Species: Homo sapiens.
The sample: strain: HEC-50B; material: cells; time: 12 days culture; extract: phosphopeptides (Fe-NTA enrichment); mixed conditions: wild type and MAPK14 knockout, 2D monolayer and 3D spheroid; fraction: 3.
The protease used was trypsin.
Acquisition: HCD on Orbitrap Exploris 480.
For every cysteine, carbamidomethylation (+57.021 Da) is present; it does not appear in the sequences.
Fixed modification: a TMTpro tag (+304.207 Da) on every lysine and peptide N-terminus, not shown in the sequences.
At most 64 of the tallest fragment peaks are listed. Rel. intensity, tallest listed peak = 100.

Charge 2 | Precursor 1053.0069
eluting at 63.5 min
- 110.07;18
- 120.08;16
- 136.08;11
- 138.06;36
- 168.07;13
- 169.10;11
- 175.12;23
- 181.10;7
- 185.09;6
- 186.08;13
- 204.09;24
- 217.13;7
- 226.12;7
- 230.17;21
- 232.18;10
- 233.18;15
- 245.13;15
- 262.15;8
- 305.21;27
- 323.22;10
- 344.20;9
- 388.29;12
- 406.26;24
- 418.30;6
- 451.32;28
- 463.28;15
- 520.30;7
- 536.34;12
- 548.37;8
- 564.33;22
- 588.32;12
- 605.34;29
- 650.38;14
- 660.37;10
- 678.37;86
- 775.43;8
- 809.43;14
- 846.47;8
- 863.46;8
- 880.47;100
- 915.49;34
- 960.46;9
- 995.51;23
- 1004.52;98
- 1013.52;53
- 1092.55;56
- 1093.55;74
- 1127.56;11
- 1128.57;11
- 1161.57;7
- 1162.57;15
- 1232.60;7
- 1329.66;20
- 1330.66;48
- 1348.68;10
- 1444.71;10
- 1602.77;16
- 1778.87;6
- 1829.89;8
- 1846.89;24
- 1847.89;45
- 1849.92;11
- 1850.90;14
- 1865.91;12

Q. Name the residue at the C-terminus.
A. Arginine (R).

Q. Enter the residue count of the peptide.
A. Number of residues: 17.

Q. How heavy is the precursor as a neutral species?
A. Using (m/z − 1.00728) × 2, the mass is 2103.999 Da.

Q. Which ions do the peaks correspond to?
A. {"120.08": "F immonium", "169.10": "PA internal", "175.12": "y1", "217.13": "FP-28 internal", "245.13": "FP internal", "262.15": "y2", "305.21": "tag ion", "344.20": "y3-17", "406.26": "b1", "463.28": "b2", "536.34": "a3", "564.33": "b3", "588.32": "y5-17", "605.34": "y5", "650.38": "a4", "660.37": "b4-18", "678.37": "b4", "775.43": "b5", "809.43": "y7", "846.47": "b6", "880.47": "y8", "915.49": "b7-98", "1092.55": "y10", "1093.55": "y10 isotope", "1127.56": "b9-98", "1128.57": "b9-98 isotope", "1161.57": "y11-98", "1232.60": "y12-98", "1329.66": "y13-98"}

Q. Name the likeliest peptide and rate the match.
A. {"TGTNPAS[+79.9663]PDAGFPFVSR": 0.99}